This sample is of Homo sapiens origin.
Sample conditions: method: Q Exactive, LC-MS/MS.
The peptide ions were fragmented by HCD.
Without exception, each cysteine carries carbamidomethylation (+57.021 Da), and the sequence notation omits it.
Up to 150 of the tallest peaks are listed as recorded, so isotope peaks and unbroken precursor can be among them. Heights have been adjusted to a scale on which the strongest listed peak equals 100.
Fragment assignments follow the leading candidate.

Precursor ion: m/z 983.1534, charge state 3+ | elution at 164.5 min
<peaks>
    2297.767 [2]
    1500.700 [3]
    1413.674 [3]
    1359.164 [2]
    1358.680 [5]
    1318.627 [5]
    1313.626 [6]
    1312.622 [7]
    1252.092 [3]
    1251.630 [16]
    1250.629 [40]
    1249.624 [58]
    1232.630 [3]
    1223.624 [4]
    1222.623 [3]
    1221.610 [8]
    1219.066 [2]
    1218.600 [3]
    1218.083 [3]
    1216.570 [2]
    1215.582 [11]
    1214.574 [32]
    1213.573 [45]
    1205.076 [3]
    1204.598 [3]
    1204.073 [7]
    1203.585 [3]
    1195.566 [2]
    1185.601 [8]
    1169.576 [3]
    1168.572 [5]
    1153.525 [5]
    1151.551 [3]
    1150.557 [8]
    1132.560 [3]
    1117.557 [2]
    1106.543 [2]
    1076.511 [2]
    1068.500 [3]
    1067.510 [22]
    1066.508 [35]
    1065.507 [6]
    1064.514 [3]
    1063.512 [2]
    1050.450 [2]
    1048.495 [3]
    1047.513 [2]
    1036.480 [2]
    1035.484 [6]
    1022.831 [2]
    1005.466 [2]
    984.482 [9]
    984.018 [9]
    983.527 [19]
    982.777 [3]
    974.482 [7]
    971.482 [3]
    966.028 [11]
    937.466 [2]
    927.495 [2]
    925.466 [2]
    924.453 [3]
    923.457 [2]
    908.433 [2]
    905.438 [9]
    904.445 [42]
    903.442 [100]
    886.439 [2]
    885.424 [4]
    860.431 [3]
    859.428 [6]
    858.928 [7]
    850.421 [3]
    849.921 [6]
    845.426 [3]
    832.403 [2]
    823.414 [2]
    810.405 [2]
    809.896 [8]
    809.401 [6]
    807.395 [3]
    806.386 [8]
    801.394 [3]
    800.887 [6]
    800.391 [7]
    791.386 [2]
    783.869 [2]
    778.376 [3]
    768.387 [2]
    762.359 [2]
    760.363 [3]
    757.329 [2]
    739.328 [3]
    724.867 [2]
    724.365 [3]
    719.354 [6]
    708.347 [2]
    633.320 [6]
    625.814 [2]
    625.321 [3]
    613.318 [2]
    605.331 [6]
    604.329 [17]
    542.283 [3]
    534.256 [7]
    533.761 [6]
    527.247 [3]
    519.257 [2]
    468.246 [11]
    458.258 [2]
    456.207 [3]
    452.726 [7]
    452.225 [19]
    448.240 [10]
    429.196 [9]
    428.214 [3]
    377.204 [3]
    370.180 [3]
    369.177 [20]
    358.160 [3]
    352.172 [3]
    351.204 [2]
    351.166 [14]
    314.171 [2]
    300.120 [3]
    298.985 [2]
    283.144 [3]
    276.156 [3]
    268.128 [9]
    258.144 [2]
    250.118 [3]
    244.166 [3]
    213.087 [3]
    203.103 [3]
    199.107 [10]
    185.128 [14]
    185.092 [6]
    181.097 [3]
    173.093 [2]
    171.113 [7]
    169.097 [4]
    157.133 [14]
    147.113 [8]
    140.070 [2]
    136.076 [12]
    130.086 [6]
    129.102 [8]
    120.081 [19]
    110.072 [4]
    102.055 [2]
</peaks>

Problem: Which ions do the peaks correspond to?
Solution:
| m/z | ion |
|---|---|
| 147.113 | y(1) |
| 276.156 | y(2) |
| 377.204 | y(3) |
| 448.240 | y(4) |
| 604.329 | y(6) |
| 719.354 | y(7) |
| 806.386 | y(8) |
| 903.442 | y(9) |
| 452.225 | y(9)²⁺ |
| 1066.508 | y(10) |
| 533.761 | y(10)²⁺ |
| 1213.573 | y(11) |
| 1312.622 | y(12) |
| 1413.674 | y(13) |
| 1500.700 | y(14) |
| 849.921 | y(16)²⁺ |
| 1203.585 | y(22)²⁺ |
| 185.128 | b(2) |
| 314.171 | b(3) |
| 429.196 | b(4) |
| 542.283 | b(5) |
| 613.318 | b(6) |
| 760.363 | b(7) |
| 1063.512 | b(9) |
| 1150.557 | b(10) |
| 1249.624 | b(11) |
| 625.321 | b(11)²⁺ |
| 724.365 | b(13)²⁺ |
| 129.102 | y(1)-H2O |
| 130.086 | y(1)-NH3 |
| 258.144 | y(2)-H2O |
| 885.424 | y(9)-H2O |
| 1048.495 | y(10)-H2O |
| 1195.566 | y(11)-H2O |
| 1132.560 | b(10)-H2O |
| 809.401 | b(15)-H2O²⁺ |
| 809.896 | b(15)-NH3²⁺ |
| 858.928 | b(16)-H2O²⁺ |
| 1106.543 | b(20)-NH3²⁺ |
| 157.133 | a(2) |
| 171.113 | int VA |
| 173.093 | int AT |
| 181.097 | int PT-H2O |
| 185.092 | int PS |
| 199.107 | int PT |
| 300.120 | int PSD |
| 358.160 | int LED |
| 456.207 | int PSDGV |
| 527.247 | int PSDGVA |
| 633.320 | int PTSTVF |
| 102.055 | immonium E |
| 120.081 | immonium F |
| 136.076 | immonium Y |
| 452.726 | y(9)²⁺ 13C |
| 605.331 | y(6) 13C |
| 724.867 | b(13)²⁺ 13C |
| 807.395 | y(8) 13C |
| 810.405 | b(15)-NH3²⁺ 13C |
| 850.421 | y(16)²⁺ 13C |
| 859.428 | b(16)-H2O²⁺ 13C |
| 904.445 | y(9) 13C |
| 1067.510 | y(10) 13C |
| 1151.551 | b(10) 13C |
| 1214.574 | y(11) 13C |
| 1215.582 | y(11) 13C2 |
| 1250.629 | b(11) 13C |
| 1251.630 | b(11) 13C2 |
| 1313.626 | y(12) 13C |

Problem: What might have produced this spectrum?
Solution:
1. ALEDLAM(ox)FRSVPTSTVFYPSDGVATEK, near certain

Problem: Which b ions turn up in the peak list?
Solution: b2, b3, b4, b5, b6, b7, b9, b10, b11 and b13.

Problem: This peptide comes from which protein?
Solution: Transketolase (TKT, P29401), residues 430 to 456.